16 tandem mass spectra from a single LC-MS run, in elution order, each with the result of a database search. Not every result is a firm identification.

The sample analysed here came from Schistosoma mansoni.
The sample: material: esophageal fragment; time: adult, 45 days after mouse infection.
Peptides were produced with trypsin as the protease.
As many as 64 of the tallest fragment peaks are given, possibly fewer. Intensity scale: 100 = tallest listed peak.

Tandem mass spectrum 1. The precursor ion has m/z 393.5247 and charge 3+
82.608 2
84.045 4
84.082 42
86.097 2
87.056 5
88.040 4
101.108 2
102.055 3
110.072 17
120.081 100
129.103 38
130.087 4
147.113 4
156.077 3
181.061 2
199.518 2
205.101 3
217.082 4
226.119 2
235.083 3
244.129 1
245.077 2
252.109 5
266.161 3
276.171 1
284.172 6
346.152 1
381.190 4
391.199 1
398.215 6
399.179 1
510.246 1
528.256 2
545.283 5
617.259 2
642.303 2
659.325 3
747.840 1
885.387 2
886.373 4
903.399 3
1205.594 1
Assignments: 147.113 y_1 +K, 284.172 y_2 +H, 398.215 y_3 +N, 545.283 y_4 +F, 659.325 y_5 +N, 903.399 y_7 +DE, 276.171 b_2 +FK, 391.199 b_3 +D, 129.103 y_1-H2O, 130.087 y_1-NH3, 266.161 y_2-H2O, 381.190 y_3-NH3, 528.256 y_4-NH3, 642.303 y_5-NH3, 885.387 y_7-H2O, 886.373 y_7-NH3, 252.109 b_4-NH3^2+, 617.259 b_5-NH3, 217.082 internal DE-CO, 244.129 internal KD, 245.077 internal DE, 399.179 internal FNH, 84.045 immonium E-H2O, 84.082 immonium K-NH3, 87.056 immonium N, 88.040 immonium D, 101.108 immonium K, 102.055 immonium E, 110.072 immonium H, 120.081 immonium F
Proposed peptide: FKDENFNHK (0.99)
Calculated mass: 1177.5516 Da
Stretches of unproven order: F1-K2

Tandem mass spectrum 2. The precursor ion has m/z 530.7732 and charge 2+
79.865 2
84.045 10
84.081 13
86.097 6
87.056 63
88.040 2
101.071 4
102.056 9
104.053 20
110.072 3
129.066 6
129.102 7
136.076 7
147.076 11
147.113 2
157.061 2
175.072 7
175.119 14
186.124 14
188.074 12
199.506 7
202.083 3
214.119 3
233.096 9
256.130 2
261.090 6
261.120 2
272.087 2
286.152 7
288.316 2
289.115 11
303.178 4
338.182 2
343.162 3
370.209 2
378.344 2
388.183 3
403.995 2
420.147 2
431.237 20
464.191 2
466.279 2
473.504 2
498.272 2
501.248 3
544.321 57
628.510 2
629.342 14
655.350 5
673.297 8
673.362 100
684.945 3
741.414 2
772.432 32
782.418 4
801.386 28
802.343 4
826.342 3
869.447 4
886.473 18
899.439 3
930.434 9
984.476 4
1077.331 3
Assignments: 175.119 y_1 +R, 303.178 y_2 +Q, 431.237 y_3 +Q, 544.321 y_4 +I, 673.362 y_5 +E, 772.432 y_6 +V, 886.473 y_7 +N, 175.072 b_2 +SS, 289.115 b_3 +N, 388.183 b_4 +V, 286.152 y_2-NH3, 655.350 y_5-H2O, 869.447 y_7-NH3, 157.061 b_2-H2O, 272.087 b_3-NH3, 147.076 a_2, 261.120 a_3, 186.124 internal NV-CO, 202.083 internal SN, 214.119 internal NV, 343.162 internal NVE, 370.209 internal IQQ, 84.045 immonium E-H2O, 86.097 immonium L/I, 87.056 immonium N, 101.071 immonium Q, 102.056 immonium E
Proposed peptide: SSNVEIQQR (0.99)
Calculated mass: 1059.5309 Da
Stretches of unproven order: none

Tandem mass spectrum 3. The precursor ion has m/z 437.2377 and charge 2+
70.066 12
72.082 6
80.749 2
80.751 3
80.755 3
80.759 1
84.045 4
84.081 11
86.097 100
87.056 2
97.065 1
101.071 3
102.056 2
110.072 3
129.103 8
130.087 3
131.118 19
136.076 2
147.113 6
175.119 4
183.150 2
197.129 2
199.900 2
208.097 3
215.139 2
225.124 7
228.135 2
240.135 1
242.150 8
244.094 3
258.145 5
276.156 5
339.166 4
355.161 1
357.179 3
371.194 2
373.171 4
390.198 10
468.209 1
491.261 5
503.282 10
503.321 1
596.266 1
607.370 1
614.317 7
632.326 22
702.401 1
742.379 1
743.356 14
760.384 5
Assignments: 147.113 y_1 +K, 276.156 y_2 +E, 390.198 y_3 +N, 503.282 y_4 +L, 632.326 y_5 +E, 760.384 y_6 +Q, 242.150 b_2 +LQ, 371.194 b_3 +E, 129.103 y_1-H2O, 130.087 y_1-NH3, 258.145 y_2-H2O, 373.171 y_3-NH3, 614.317 y_5-H2O, 742.379 y_6-H2O, 743.356 y_6-NH3, 225.124 b_2-NH3, 228.135 internal LN, 244.094 internal NE, 339.166 internal ELN-H2O, 357.179 internal ELN, 84.045 immonium E-H2O, 84.081 immonium K-NH3, 86.097 immonium L/I, 87.056 immonium N, 101.071 immonium Q, 102.056 immonium E
Proposed peptide: LQELNEK (0.99)
Calculated mass: 872.4603 Da
Stretches of unproven order: none

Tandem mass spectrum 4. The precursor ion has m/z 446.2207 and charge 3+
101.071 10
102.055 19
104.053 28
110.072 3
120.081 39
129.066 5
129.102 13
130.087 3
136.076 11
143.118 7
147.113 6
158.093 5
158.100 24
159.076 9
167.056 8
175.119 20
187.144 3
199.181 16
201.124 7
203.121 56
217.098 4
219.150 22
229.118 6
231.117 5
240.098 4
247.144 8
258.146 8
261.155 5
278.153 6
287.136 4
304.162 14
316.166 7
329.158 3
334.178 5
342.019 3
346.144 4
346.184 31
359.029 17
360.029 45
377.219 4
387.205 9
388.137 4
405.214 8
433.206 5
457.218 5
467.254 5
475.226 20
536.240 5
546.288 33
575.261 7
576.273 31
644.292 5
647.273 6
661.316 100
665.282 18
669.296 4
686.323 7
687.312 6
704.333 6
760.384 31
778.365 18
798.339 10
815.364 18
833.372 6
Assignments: 175.119 y_1 +R, 346.184 y_3 +GN, 475.226 y_4 +E, 576.273 y_5 +T, 704.333 y_6 +Q, 833.372 y_7 +E, 247.144 b_2 +VF, 334.178 b_3 +S, 405.214 b_4 +A, 158.093 y_1-NH3, 329.158 y_3-NH3, 457.218 y_4-H2O, 686.323 y_6-H2O, 687.312 y_6-NH3, 815.364 y_7-H2O, 316.166 b_3-H2O, 387.205 b_4-H2O, 219.150 a_2, 377.219 a_4, 258.146 internal SAV, 101.071 immonium Q, 102.055 immonium E, 120.081 immonium F
Proposed peptide: VFSAVEQTEGNR (0.99)
Calculated mass: 1335.6419 Da
Stretches of unproven order: V1-F2, G10-N11

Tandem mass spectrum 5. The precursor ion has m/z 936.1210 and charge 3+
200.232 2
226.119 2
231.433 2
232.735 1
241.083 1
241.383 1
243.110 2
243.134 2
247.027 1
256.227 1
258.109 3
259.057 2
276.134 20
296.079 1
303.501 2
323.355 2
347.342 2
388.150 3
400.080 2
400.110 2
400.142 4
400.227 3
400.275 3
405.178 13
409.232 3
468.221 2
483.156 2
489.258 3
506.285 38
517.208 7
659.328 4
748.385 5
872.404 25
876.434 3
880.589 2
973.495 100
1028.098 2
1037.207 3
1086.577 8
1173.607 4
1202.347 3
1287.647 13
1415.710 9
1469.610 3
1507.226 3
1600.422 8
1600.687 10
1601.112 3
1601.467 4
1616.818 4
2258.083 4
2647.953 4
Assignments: 409.232 y_3 +PHR, 506.285 y_4 +P, 748.385 y_6 +NQ, 876.434 y_7 +Q, 973.495 y_8 +P, 1086.577 y_9 +L, 1173.607 y_10 +S, 1287.647 y_11 +N, 1415.710 y_12 +Q, 276.134 b_2 +FQ, 405.178 b_3 +E, 489.258 y_4-NH3, 388.150 b_3-NH3, 226.119 internal PQ, 243.110 internal QN, 243.134 internal EL, 258.109 internal QE, 468.221 internal PQNQ
Proposed peptide: FQELESGNNATSIQNSLPQNQPPHR (0.90)
Calculated mass: 2805.3430 Da
Stretches of unproven order: F1-Q2, L4-I13, N20-Q21, P23-R25

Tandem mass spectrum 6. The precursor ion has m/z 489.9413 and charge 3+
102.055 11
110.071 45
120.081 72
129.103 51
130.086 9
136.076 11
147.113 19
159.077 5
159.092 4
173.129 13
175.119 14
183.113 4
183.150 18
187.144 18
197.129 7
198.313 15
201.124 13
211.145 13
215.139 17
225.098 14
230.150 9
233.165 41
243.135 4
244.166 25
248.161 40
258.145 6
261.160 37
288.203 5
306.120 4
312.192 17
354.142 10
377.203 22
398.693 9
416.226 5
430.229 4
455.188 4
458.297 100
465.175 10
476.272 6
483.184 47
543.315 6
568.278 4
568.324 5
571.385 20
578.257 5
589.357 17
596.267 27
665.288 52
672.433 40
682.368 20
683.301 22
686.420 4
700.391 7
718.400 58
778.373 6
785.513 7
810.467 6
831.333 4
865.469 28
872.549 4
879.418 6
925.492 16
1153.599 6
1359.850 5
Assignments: 147.113 y_1 +K, 248.161 y_2 +T, 458.297 y_4 +PI, 571.385 y_5 +L, 672.433 y_6 +T, 785.513 y_7 +L, 872.549 y_8 +S, 225.098 b_2 +HS, 354.142 b_3 +E, 483.184 b_4 +E, 596.267 b_5 +L, 683.301 b_6 +S, 398.693 b_7^2+ +L, 129.103 y_1-H2O, 130.086 y_1-NH3, 230.150 y_2-H2O, 465.175 b_4-H2O, 578.257 b_5-H2O, 665.288 b_6-H2O, 778.373 b_7-H2O, 879.418 b_8-H2O, 455.188 a_4, 568.278 a_5, 173.129 internal LS-CO, 183.113 internal LS-H2O, 183.150 internal LP-CO, 187.144 internal LT-CO, 197.129 internal LT-H2O, 201.124 internal LS, 211.145 internal LP, 215.139 internal LT, 243.135 internal EL, 312.192 internal TLP, 102.055 immonium E, 110.071 immonium H
Proposed peptide: HSEELSLTLPITK (0.99)
Calculated mass: 1466.7981 Da
Stretches of unproven order: H1-S2, P10-I11

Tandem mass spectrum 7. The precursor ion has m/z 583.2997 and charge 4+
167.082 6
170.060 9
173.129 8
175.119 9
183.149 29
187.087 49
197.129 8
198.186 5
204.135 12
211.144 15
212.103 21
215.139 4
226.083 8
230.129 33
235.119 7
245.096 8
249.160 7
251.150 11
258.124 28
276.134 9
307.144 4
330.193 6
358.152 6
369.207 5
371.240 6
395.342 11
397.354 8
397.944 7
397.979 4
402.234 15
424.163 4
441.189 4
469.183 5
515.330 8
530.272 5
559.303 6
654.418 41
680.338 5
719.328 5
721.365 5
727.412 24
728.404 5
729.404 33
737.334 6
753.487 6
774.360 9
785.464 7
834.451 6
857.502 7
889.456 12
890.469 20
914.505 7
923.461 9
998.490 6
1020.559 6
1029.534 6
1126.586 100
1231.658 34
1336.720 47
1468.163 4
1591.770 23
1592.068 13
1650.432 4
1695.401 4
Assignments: 204.135 y_2 +GK, 402.234 y_4 +PT, 785.464 y_7 +NRI, 914.505 y_8 +E, 1029.534 y_9 +D, 1126.586 y_10 +P, 1336.720 y_12 +PI, 258.124 b_2 +AW, 249.160 y_5-H2O^2+, 230.129 a_2, 358.152 internal NGW
Proposed peptide: AWENGWLHPIPDENRIPTGK (0.90)
Calculated mass: 2329.1604 Da
Stretches of unproven order: A1-W2, E3-H8, P9-I10, N14-I16, P17-T18, G19-K20
Looks chimeric with: GKWSAPM(ox)IPNPNYKGIWTPR [z=4] - 175.119 y_1, 530.272 b_5, 559.303 y_4, 729.404 y_6, 774.360 b_7, 857.502 y_7, 1020.559 y_8, 1231.658 y_10

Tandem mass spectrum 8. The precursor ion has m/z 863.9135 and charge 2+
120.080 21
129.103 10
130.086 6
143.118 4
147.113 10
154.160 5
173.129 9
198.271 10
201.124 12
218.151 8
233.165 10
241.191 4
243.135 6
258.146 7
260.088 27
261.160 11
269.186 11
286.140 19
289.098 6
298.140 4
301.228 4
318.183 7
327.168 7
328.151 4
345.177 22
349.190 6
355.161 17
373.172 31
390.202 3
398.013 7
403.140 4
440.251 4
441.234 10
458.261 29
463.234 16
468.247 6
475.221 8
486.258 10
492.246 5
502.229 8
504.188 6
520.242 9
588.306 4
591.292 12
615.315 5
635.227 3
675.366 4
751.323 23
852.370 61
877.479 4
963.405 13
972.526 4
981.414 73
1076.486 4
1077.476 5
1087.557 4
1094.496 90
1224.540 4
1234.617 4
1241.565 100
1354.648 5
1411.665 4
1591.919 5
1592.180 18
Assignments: 147.113 y_1 +K, 218.151 y_2 +A, 349.190 y_3 +M, 463.234 y_4 +N, 591.292 y_5 +Q, 751.323 y_6 +C(cam), 852.370 y_7 +T, 981.414 y_8 +E, 1094.496 y_9 +L, 1241.565 y_10 +F, 1354.648 y_11 +L, 1411.665 y_12 +G, 201.124 b_2 +LS, 373.172 b_4 +DG, 486.258 b_5 +L, 129.103 y_1-H2O, 130.086 y_1-NH3, 963.405 y_8-H2O, 1076.486 y_9-H2O, 1077.476 y_9-NH3, 1224.540 y_10-NH3, 298.140 b_3-H2O, 355.161 b_4-H2O, 468.247 b_5-H2O, 615.315 b_6-H2O, 173.129 a_2, 345.177 a_4, 458.261 a_5, 233.165 internal LF-CO, 243.135 internal LE, 260.088 internal SDG, 261.160 internal LF, 286.140 internal DGL, 289.098 internal C(cam)Q, 318.183 internal GLF, 390.202 internal FLE, 403.140 internal C(cam)QN, 504.188 internal TC(cam)QN, 120.080 immonium F
Proposed peptide: LSDGLFLETC(cam)QNMAK (0.99)
Calculated mass: 1725.8066 Da
Stretches of unproven order: L1-S2

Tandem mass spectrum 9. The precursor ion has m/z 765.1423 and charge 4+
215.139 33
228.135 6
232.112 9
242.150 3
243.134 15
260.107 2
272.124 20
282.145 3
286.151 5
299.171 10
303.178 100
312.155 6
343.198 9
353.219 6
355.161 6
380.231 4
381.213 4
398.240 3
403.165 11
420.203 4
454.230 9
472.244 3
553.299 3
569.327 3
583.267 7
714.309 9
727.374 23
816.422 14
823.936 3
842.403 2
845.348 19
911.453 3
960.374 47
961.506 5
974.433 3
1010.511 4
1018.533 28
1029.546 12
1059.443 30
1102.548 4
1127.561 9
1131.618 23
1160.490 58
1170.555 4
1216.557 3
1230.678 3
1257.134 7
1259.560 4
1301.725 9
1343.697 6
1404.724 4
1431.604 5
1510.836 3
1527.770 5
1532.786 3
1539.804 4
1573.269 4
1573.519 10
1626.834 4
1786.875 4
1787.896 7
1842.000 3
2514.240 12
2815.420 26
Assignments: 303.178 y_2 +QR, 816.422 y_7, 1029.546 y_9 +GR, 1404.724 y_12 +FID, 1532.786 y_13 +Q, 1842.000 y_16 +PVL, 2815.420 y_25, 243.134 b_2 +LE, 403.165 b_3 +C(cam), 1216.557 b_11, 286.151 y_2-NH3, 215.139 a_2
Proposed peptide: LEC(cam)VTDRPGTSPVLQFIDGRPITSDQR (0.90)
Calculated mass: 3056.5349 Da
Stretches of unproven order: L1-E2, V4-S11, P12-L14, F16-D18, G19-R20, P21-D25, Q26-R27
Looks chimeric with: VGDVTVDMMYGGMR [z=2] - 272.124 b_3, 420.203 y_4, 472.244 b_5, 583.267 y_5, 714.309 y_6, 845.348 y_7, 960.374 y_8, 1059.443 y_9, 1160.490 y_10, 1259.560 y_11, 1431.604 y_13

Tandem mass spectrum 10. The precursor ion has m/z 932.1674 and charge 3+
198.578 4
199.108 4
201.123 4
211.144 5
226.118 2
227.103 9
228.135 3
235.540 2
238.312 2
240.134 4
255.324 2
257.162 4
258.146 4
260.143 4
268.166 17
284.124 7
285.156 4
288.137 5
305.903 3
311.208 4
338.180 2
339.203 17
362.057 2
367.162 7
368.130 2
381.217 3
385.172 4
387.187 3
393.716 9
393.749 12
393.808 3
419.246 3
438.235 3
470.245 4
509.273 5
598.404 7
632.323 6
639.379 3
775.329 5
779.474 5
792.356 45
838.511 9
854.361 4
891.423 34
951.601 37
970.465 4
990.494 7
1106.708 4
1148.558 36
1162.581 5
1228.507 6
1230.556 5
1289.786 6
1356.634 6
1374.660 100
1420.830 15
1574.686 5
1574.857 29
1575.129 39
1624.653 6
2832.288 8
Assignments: 632.323 y_5, 792.356 y_6 +C(cam), 891.423 y_7 +V, 990.494 y_8 +V, 1148.558 y_10 +GT, 1374.660 y_12 +PE, 838.511 b_8, 951.601 b_9 +L, 1289.786 b_13, 1420.830 b_14 +M, 258.146 y_2-H2O, 387.187 y_3-H2O, 775.329 y_6-NH3, 1356.634 y_12-H2O, 970.465 y_18-NH3^2+, 199.108 internal PE-CO, 201.123 internal TV, 211.144 internal LP, 227.103 internal PE, 228.135 internal NI, 268.166 internal PIG, 284.124 internal PEG, 285.156 internal IGN, 339.203 internal PIGA, 385.172 internal PEGT, 470.245 internal PIGAM
Proposed peptide: AKLQIGNILPIGAMPEGTVVC(cam)NLEEK (0.90)
Calculated mass: 2793.4769 Da
Stretches of unproven order: A1-I8, P10-A13, P15-E16, G17-T18, N22-K26

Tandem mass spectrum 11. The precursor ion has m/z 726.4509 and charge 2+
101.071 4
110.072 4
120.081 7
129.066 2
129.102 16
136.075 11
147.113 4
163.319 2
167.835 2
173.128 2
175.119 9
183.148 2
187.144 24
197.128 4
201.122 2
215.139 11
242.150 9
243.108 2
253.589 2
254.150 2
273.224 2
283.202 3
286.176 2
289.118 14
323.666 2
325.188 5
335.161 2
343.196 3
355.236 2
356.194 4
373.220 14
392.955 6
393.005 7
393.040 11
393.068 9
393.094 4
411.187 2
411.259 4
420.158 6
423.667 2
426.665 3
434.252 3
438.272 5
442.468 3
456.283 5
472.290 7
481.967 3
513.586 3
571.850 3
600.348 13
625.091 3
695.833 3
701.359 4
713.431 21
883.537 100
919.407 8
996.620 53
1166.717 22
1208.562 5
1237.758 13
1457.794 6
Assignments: 175.119 y_1 +R, 373.220 y_3 +PT, 472.290 y_4 +V, 600.348 y_5 +Q, 713.431 y_6 +I, 883.537 y_8 +GL, 996.620 y_9 +L, 1166.717 y_11 +GL, 1237.758 y_12 +A, 215.139 b_2 +TL, 286.176 b_3 +A, 343.196 b_4 +G, 456.283 b_5 +L, 356.194 y_3-NH3, 197.128 b_2-H2O, 325.188 b_4-H2O, 438.272 b_5-H2O, 187.144 a_2, 129.066 internal AG, 242.150 internal IQ, 355.236 internal LIQ, 101.071 immonium Q
Proposed peptide: TLAGLLGLIQVPTR (0.99)
Calculated mass: 1450.8871 Da
Stretches of unproven order: T1-L2, G7-L8, P12-T13

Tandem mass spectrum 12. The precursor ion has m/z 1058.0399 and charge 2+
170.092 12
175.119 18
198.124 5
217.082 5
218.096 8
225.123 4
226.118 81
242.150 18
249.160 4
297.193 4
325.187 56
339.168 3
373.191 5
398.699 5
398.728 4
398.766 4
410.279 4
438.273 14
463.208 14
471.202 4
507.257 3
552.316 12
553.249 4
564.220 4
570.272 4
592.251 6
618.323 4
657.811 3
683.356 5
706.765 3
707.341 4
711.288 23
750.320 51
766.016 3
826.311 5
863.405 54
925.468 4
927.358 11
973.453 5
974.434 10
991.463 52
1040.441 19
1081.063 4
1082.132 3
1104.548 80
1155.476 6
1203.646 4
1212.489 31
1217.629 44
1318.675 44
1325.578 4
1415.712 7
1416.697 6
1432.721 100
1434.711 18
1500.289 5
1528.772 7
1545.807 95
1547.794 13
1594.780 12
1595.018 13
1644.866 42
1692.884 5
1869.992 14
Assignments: 175.119 y_1 +R, 463.208 y_3 +C(cam)Q, 592.251 y_4 +E, 750.320 y_6 +GT, 863.405 y_7 +L, 991.463 y_8 +Q, 1104.548 y_9 +L, 1217.629 y_10 +L, 1318.675 y_11 +T, 1432.721 y_12 +N, 1545.807 y_13 +L, 1644.866 y_14 +V, 1869.992 y_16 +PQ, 471.202 b_4, 570.272 b_5 +V, 683.356 b_6 +L, 973.453 y_8-H2O, 974.434 y_8-NH3, 1528.772 y_13-NH3, 553.249 b_5-NH3, 218.096 a_2, 198.124 internal PQ-CO, 226.118 internal PQ, 242.150 internal LQ, 325.187 internal PQV, 438.273 internal PQVL, 552.316 internal PQVLN
Proposed peptide: NMPQVLNTLLQLGTEC(cam)QR (0.99)
Calculated mass: 2114.0612 Da
Stretches of unproven order: N1-M2, P3-Q4, G13-T14, C16-Q17

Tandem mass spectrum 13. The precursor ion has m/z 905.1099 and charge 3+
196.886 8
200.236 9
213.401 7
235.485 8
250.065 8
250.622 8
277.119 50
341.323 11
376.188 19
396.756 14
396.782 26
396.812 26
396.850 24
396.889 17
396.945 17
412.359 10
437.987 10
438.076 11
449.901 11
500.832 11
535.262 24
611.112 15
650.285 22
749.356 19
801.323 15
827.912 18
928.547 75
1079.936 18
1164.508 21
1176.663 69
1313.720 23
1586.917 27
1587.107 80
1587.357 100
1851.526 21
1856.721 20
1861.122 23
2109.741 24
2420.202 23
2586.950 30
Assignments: 928.547 y_8, 1176.663 y_10 +FT, 1313.720 y_11 +H, 277.119 b_2 +(ac)-AY, 376.188 b_3 +V
Proposed peptide: (ac)-AYVTSTQFC(cam)NWHFTPSELITLR (0.60); anything else (0.40)
Looks chimeric with: LANTPHTDTWSDVIDNWVDSSWR [z=3] - 535.262 y_4, 650.285 y_5, 749.356 y_6, 1164.508 y_9

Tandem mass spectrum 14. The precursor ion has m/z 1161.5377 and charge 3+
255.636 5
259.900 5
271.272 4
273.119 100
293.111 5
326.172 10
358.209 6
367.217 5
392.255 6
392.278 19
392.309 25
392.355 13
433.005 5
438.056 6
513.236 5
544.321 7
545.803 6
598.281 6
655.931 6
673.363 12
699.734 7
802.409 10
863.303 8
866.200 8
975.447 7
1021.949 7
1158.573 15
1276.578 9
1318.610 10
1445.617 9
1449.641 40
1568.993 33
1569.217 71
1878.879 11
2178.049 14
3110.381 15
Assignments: 544.321 y_4, 673.363 y_5 +E, 802.409 y_6 +E, 1158.573 y_9 +NEI, 1318.610 y_10 +C(cam), 1449.641 y_11 +M, 273.119 b_3 +SNA, 326.172 internal PEV
Proposed peptide: SNAIPEVPSNVDFDTNFSVMC(cam)NEIEEQLQR (0.60); anything else (0.40)

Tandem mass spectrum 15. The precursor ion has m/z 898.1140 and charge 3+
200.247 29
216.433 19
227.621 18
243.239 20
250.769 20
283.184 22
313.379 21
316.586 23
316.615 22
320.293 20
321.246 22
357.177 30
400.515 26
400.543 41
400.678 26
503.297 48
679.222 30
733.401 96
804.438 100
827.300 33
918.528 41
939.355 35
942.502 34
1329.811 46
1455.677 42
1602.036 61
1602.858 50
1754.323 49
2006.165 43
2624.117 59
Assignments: 503.297 y_4, 733.401 y_6 +VM, 804.438 y_7 +A, 357.177 internal LNE
Proposed peptide: FVPIASEEDMNSVLNEIAVMNTLR (0.60); anything else (0.40)

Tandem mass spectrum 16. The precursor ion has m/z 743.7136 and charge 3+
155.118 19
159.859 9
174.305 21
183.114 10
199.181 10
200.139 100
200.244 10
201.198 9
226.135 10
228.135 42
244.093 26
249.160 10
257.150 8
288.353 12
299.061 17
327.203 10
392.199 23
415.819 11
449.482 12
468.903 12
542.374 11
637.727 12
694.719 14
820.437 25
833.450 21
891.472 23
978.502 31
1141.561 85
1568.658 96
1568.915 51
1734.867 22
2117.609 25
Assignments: 820.437 y_7, 891.472 y_8 +A, 978.502 y_9 +S, 1141.561 y_10 +Y, 228.135 b_2 +NL, 327.203 b_3 +V, 200.139 a_2
Proposed peptide: NLVDQLYELYSAMSVAEKR (0.90)
Calculated mass: 2228.1147 Da
Stretches of unproven order: N1-L2, D4-L9, M13-R19